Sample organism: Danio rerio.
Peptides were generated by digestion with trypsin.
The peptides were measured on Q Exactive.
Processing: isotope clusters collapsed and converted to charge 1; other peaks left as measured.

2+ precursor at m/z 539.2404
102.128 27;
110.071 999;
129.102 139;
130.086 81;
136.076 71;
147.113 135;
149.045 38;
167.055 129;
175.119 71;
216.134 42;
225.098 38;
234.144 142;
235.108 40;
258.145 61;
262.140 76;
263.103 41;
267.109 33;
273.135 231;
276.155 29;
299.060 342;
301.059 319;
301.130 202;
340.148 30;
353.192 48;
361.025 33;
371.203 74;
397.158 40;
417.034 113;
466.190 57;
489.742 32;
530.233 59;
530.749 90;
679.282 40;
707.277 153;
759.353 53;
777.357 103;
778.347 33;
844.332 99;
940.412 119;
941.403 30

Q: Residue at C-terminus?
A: Lysine [K].

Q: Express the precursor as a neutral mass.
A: Result 1076.466 Da; calc: (m/z − 1.00728) × 2.

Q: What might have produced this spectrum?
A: HYNYEHSK
Reliability: 0.99

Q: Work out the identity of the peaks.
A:
110.071: imm H
129.102: y1-H2O
130.086: y1-NH3
136.076: imm Y
147.113: y1
216.134: y2-H2O
225.098: internal HS
234.144: y2
267.109: internal EH
273.135: a2
301.130: b2
353.192: y3-H2O
371.203: y3
397.158: b3-H2O
466.190: b7^2
530.233: precursor-H2O^2
679.282: a5
707.277: b5
759.353: y6-H2O
777.357: y6
844.332: b6
940.412: y7